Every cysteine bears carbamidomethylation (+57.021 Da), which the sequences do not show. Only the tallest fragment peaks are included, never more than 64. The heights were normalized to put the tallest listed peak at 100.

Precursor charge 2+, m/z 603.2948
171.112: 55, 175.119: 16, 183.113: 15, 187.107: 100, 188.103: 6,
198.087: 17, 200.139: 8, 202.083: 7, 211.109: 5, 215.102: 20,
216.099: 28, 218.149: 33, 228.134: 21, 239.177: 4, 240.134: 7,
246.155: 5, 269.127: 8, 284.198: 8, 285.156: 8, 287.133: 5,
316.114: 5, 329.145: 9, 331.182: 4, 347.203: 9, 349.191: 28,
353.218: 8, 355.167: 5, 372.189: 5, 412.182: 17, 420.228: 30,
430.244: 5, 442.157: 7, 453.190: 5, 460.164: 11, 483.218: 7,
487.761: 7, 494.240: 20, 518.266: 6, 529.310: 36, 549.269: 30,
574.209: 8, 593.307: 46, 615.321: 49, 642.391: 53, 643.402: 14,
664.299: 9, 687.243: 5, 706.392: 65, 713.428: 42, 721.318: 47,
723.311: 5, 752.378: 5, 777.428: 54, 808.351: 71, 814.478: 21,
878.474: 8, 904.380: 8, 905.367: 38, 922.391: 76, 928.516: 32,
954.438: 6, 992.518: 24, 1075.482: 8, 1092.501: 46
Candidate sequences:
1. LGLNSGDEAMAK, 99%
Modifications: none; Molecular formula: C49H84N14O19S; Monoisotopic mass: 1204.5758 Da; Precursor error: -0.6 ppm; Cleavages seen: 10 of 11; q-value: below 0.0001; Neutral mass: 1204.575 Da
Peak labels: y2 = 218.149 | y3 = 349.191 | y4 = 420.228 | y5 = 549.269 | y6 = 664.299 | y7 = 721.318 | y8 = 808.351 | y9 = 922.391 | y11 = 1092.501 | b2 = 171.112 | b3 = 284.198 | y2-H2O = 200.139 | y3-H2O = 331.182 | y9-H2O = 904.380 | y9-NH3 = 905.367 | y9-NH3 2+ = 453.190 | y11-NH3 = 1075.482 | internal-GLN = 285.156 | internal-DEA = 316.114 | internal-GLNS = 372.189

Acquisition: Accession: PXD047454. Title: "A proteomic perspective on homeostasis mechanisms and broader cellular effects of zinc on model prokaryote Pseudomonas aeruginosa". Origin (species): Pseudomonas aeruginosa PAO1. Sample conditions: material: cells; medium: M9 minimal medium; time: 16 h (mid-log phase). Digested with trypsin. Run on Q Exactive.